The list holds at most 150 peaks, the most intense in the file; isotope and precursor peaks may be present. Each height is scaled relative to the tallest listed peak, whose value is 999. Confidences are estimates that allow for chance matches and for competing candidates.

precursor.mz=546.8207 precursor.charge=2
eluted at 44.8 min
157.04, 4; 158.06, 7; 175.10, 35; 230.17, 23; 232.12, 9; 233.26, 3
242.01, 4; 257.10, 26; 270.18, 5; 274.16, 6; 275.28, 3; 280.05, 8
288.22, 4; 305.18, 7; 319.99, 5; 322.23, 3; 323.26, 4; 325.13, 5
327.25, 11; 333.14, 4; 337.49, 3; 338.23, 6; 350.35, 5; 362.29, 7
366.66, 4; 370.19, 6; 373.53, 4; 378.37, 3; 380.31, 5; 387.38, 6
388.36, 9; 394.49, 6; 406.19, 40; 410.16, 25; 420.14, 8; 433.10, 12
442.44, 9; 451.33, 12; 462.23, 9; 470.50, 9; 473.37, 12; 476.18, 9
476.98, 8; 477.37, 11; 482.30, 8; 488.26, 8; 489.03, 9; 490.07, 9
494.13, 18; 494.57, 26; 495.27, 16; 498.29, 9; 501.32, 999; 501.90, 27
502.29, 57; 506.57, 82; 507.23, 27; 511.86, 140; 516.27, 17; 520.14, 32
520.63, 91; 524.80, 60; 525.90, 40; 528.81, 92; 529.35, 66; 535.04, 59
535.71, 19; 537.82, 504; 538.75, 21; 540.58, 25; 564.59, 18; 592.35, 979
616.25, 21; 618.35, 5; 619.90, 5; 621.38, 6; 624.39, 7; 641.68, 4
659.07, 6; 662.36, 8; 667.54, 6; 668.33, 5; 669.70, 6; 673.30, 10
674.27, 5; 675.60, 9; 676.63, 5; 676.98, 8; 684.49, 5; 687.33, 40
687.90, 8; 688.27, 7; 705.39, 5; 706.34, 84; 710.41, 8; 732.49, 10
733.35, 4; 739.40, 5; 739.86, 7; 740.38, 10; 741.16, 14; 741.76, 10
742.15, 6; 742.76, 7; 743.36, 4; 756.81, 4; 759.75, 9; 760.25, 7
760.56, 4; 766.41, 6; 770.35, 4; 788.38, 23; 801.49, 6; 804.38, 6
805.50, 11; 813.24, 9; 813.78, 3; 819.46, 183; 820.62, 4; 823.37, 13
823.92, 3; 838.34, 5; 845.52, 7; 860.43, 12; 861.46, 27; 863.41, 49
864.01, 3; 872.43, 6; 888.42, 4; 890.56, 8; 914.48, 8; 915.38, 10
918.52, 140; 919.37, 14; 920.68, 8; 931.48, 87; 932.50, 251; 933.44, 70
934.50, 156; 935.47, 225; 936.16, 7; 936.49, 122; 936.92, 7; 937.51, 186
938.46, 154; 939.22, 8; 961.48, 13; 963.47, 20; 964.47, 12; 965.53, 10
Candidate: [TMTpro]-TADGGLVR
Chance of being right: 95%
Competing matches: [TMTpro]-TADGAVVR 5%
Elemental formula: C40[13C]7H82N12[15N]2O15; Precursor error: +0.8 ppm; Cleavages seen: 6 of 7; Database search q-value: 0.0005; From protein: Protein tyrosine/serine phosphatase (KY5_5387c, A0A291QG34); Protein positions: 34-41; Stretches of unproven order: none
Labelled peaks, taking the likeliest candidate: y1+ 175.10; y2-NH3+ 257.10; b1+ 406.19; y5+ 501.32; prec-H2O++ 537.82; b3+ 592.35; y6+ 616.25; y7+ 687.33; b5+ 706.34; b6+ 819.46; b6+ isotope 820.62; b7+ 918.52; b7+ isotope 919.37

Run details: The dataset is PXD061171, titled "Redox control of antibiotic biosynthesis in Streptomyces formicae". Biological source: Streptomyces formicae. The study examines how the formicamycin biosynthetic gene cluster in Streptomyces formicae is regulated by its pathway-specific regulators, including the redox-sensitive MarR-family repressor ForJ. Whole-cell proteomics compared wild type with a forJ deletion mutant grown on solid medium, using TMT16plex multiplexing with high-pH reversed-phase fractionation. Recorded for this sample: material: whole-cell biomass; medium: SFM agar; time: 5 days growth. Digestion: trypsin. The instrument in this experiment was Orbitrap Eclipse; ions were fragmented by CID. Expect fragment mass errors of up to 0.5 m/z.